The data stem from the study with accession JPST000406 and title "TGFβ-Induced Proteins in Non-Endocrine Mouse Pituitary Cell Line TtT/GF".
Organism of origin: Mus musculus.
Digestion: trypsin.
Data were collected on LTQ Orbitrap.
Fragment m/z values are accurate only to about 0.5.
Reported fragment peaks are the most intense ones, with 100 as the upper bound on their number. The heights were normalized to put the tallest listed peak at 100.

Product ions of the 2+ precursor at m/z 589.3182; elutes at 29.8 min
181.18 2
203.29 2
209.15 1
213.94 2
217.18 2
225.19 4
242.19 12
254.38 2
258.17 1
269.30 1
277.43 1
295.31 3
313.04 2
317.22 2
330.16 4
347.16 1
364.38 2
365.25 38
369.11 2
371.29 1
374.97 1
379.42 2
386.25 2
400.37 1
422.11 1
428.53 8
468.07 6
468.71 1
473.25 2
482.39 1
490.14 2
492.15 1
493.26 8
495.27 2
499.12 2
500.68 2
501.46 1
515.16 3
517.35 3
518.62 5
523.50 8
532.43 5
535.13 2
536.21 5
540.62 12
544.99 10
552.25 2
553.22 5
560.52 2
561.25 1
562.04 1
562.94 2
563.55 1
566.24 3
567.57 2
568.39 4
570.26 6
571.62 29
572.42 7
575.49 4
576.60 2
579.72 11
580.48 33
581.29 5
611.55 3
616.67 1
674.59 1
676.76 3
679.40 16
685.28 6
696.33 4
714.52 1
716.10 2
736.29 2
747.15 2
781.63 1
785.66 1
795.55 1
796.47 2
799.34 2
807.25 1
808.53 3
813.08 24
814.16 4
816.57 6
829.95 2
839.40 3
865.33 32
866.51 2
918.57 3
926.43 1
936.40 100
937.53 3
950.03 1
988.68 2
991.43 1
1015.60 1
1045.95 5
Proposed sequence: IQAGEVSQPSR[Label:13C(6)]
Estimated confidence: very high, 99%
Not ruled out: n/a
PTMs: a heavy SILAC label on R11
Elemental formula: C42[13C]6H82N16O18
Calculated mass: 1176.6194 Da
Matched intensity: 44%
Bonds covered: 7 of 10
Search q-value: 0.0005
From protein: Partner of Y14 and mago (Pym1, Q8CHP5)
Position in protein: 170-180
Order taken from the database: I1-Q2, V6-S7, P9-S10
Peaks accounted for: 181.18: y1, 225.19: b2-NH3, 242.19: b2, 313.04: b3, 365.25: y3, 493.26: y4, 570.26: a6, 679.40: y6, 685.28: b7, 808.53: y7, 865.33: y8, 866.51: y8 iso1, 918.57: y9-H2O, 936.40: y9, 937.53: y9 iso1